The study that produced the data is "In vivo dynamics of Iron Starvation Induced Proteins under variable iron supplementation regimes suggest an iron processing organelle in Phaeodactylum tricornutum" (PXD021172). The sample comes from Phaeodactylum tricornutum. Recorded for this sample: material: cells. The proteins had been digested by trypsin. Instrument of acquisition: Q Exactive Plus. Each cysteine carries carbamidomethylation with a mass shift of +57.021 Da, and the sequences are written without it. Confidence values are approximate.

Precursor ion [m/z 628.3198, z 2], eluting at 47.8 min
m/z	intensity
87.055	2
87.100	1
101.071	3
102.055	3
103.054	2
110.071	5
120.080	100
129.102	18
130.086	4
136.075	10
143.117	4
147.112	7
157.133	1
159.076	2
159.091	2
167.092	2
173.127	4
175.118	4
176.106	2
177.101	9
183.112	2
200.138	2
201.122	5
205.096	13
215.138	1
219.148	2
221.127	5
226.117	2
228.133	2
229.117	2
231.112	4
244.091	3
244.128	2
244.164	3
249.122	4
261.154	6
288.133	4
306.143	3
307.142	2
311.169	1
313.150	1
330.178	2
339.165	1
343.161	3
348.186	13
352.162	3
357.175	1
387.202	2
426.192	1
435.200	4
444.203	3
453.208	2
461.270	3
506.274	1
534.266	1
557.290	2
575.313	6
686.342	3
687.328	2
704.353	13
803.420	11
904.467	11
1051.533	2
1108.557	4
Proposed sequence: FGFTVENISNK
Conf.: 0.99
Modified residues: none | Theoretical neutral mass: 1254.6245 Da | Precursor error: +0.5 ppm | Explained intensity: 84% | From protein: transketolase (PHATRDRAFT_29260, B7G5R3) | Protein positions: 643-653 | Observed mass: 1254.625 Da | Order taken from the database: none
Peak annotations: 87.055: N immonium, 102.055: E immonium, 120.080: F immonium, 129.102: y1-H2O, 130.086: y1-NH3, 147.112: y1, 173.127: int. TV-CO, 177.101: a2, 183.112: int. TV-H2O, 200.138: int. NI-CO, 201.122: int. TV, 205.096: b2, 221.127: int. FT-CO, 228.133: int. NI, 229.117: int. VE, 231.112: int. FT-H2O, 244.091: int. EN, 244.128: y2-NH3, 249.122: int. FT, 261.154: y2, 288.133: int. GFT-H2O, 306.143: int. GFT, 330.178: y3-H2O, 339.165: int. ENI-H2O, 343.161: int. VEN, 348.186: y3, 352.162: b3, 357.175: int. ENI, 435.200: b4-H2O, 444.203: int. TVEN, 453.208: b4, 461.270: y4, 534.266: b5-H2O, 575.313: y5, 686.342: y6-H2O, 687.328: y6-NH3, 704.353: y6, 803.420: y7, 904.467: y8, 1051.533: y9, 1108.557: y10